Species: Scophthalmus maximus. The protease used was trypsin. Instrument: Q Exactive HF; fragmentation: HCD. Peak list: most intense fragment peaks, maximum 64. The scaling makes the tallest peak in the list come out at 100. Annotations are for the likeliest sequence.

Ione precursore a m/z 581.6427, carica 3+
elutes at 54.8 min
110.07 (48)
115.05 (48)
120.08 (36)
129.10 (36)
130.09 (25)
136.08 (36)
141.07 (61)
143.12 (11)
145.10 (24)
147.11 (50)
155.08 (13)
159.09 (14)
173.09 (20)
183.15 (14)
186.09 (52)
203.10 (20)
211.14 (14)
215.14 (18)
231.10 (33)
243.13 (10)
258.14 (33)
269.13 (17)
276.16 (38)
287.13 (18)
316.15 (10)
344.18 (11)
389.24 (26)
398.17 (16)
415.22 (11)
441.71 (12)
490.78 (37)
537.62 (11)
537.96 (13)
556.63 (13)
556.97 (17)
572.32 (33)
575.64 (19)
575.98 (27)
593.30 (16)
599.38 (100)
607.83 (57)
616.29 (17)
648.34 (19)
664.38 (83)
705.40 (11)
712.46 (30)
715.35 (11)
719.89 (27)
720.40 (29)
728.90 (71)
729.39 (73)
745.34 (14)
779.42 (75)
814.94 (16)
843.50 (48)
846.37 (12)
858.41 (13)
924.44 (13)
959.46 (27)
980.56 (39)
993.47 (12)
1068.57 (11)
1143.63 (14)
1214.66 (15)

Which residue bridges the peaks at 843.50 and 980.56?
The separation is 137.06, consistent with histidine (H) at residue mass 137.06.

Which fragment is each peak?
- 147.11: y1
- 276.16: y2
- 389.24: y3
- 599.38: y5
- 712.46: y6
- 843.50: y7
- 980.56: y8
- 490.78: y8²⁺
- 1143.63: y9
- 572.32: y9²⁺
- 1214.66: y10
- 607.83: y10²⁺
- 664.38: y11²⁺
- 728.90: y12²⁺
- 779.42: y13²⁺
- 814.94: y14²⁺
- 115.05: b2
- 186.09: b3
- 287.13: b4
- 129.10: y1-H2O
- 130.09: y1-NH3
- 258.14: y2-H2O
- 719.89: y12-H2O²⁺
- 269.13: b4-H2O
- 398.17: b5-H2O
- 441.71: b9-H2O²⁺
- 575.64: parent-H2O³⁺
- 145.10: internal AT-CO
- 155.08: internal AT-H2O
- 173.09: internal AT
- 183.15: internal IP-CO
- 203.10: internal TE-CO
- 211.14: internal IP
- 215.14: internal EI-CO
- 231.10: internal TE
- 243.13: internal EI
- 344.18: internal TEI
- 415.22: internal ATEI
- 110.07: imm. H
- 136.08: imm. Y
- 575.98: parent-H2O³⁺ M+1
- 729.39: y12²⁺ M+1

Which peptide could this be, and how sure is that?
GGATEIAYHMIPIIEK, 99%

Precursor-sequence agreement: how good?
-0.6 ppm, based on a calculated m/z of 581.6430.